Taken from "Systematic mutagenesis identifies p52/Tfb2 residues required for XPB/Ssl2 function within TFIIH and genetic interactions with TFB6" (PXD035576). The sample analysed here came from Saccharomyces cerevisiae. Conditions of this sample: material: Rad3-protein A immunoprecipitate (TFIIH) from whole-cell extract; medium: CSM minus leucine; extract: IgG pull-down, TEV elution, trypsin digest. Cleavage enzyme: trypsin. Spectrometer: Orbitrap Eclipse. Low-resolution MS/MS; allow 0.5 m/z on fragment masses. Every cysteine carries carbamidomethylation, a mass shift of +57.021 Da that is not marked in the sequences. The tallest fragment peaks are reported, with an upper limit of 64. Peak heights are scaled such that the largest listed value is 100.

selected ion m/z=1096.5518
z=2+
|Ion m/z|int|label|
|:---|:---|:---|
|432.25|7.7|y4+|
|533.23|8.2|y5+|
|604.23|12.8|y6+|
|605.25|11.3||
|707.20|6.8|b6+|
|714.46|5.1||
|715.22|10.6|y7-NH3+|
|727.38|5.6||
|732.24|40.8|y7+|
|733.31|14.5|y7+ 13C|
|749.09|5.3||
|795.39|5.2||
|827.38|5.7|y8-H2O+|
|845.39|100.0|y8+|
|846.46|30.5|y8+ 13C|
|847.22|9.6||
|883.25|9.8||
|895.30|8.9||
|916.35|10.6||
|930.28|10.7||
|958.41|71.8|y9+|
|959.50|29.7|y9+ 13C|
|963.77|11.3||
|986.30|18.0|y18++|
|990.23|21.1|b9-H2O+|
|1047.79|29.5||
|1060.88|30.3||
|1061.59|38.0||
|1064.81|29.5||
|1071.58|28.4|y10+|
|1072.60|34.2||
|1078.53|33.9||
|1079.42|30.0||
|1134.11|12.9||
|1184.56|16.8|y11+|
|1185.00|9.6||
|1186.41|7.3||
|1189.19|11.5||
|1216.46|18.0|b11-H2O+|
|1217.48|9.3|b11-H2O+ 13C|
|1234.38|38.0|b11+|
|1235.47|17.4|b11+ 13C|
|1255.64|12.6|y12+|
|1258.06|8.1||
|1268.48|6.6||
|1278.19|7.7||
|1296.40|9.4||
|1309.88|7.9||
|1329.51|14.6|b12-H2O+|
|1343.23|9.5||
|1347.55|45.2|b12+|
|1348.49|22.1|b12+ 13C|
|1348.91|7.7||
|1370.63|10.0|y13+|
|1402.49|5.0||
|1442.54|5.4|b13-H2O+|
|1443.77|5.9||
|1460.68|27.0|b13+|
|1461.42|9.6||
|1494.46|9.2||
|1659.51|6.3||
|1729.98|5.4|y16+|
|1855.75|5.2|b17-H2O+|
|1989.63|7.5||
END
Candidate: GYIEDEDDALLILQATLDGK
Confidence: 99%
Competing matches: none in contention
Modifications: none
Protein's organism: Saccharomyces cerevisiae
Observed mass: 2191.089 Da
Stretches of unproven order: G1-Y2, I3-E4, D5-E6, L17-K20